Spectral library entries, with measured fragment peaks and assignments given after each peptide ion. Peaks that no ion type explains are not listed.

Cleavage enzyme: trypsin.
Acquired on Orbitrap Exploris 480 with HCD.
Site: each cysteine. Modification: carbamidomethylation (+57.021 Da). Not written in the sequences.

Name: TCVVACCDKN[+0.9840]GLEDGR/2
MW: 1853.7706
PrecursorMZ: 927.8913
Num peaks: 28
133.042 4 imm(C(cam))
175.118 8 y1
199.143 4 VV internal
232.140 80 y2
234.090 9 a2
262.085 100 b2
343.140 4 b3-H2O
347.167 15 y3
361.154 97 b3
460.221 24 b4
531.260 8 b5
646.314 100 y6
654.256 4 y11-NH3++
662.763 9 y11++
698.284 22 y12++
744.309 8 y7-NH3
747.818 18 y13++
761.341 60 y7
797.349 16 y14++
877.368 8 y15++
889.435 29 y8
1004.463 13 y9
1164.486 23 y10
1209.466 15 b10
1324.524 38 y11
1395.560 64 y12
1494.633 29 y13
1593.704 12 y14
P(correct): 99%

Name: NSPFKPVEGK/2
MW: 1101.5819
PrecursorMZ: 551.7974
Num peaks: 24
120.080 20 imm(F)
129.102 100 y1-H2O
130.086 15 y1-NH3
147.112 26 y1
169.133 7 PV-CO internal
174.087 29 a2
186.123 6 y2-H2O
187.108 6 y2-NH3
197.128 9 PV internal
202.082 16 b2
204.134 25 y2
217.134 12 PF-CO internal
245.128 8 PF internal
315.165 6 y3-H2O
333.176 6 y3
373.223 9 PFK internal
451.260 45 y8++
494.775 14 y9++
529.297 37 y5
543.287 9 precursor-NH3++
657.396 15 y6
698.390 7 PFKPVE internal
804.462 13 y7
901.511 27 y8
P(correct): 99%

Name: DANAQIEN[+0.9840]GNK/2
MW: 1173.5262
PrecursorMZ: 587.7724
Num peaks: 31
129.102 89 y1-H2O
130.086 10 y1-NH3
147.113 46 y1
158.093 19 AN-CO internal
159.076 100 a2
169.061 9 b2-H2O
186.087 27 AN internal
187.071 59 b2
200.103 15 AQ internal
244.129 14 y2-NH3
257.125 8 ANA internal
261.155 15 y2
283.104 10 b3-H2O
301.114 52 b3
301.152 7 y3-NH3
314.145 13 NAQ internal
318.177 42 y3
344.155 8 a4
372.151 37 b4
415.194 8 y4-H2O
416.181 9 y4-NH3
433.203 77 y4
483.184 12 b5-NH3
544.231 28 y5-H2O
562.245 51 y5
675.328 62 y6
785.375 10 y7-H2O
786.361 36 y7-NH3
803.380 25 y7
874.418 27 y8
988.473 13 y9
P(correct): 99%